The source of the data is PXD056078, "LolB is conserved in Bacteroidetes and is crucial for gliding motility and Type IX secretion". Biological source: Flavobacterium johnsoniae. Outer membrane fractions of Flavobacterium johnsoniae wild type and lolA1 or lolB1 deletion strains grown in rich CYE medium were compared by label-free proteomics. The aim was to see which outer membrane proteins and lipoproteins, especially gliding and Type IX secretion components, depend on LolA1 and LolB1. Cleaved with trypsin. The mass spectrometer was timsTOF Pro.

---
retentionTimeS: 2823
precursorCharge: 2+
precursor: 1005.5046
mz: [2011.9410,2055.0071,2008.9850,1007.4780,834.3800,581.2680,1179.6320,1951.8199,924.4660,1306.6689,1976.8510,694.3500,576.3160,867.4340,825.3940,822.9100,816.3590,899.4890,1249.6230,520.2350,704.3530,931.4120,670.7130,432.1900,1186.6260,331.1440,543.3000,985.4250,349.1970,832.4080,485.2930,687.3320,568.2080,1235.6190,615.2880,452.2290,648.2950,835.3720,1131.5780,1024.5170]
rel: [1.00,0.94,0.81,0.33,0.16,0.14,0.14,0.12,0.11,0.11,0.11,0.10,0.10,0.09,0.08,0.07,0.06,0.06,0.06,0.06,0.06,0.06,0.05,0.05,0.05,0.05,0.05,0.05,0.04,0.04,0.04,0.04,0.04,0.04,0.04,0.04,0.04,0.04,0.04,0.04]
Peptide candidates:
* YLAIDQGPEVVMIENYR 65%
* YLAIDQGPEVVMLENYR 30%
The sequence fits with Ile and with Leu.
Ions assigned (best match): 452.23: y3, 581.27: y4, 694.35: y5, 825.39: y6, 924.47: y7, 1249.62: y10, 1306.67: y11, 867.43: y15++, 704.35: b6, 822.91: y14-H2O++, 687.33: b6-NH3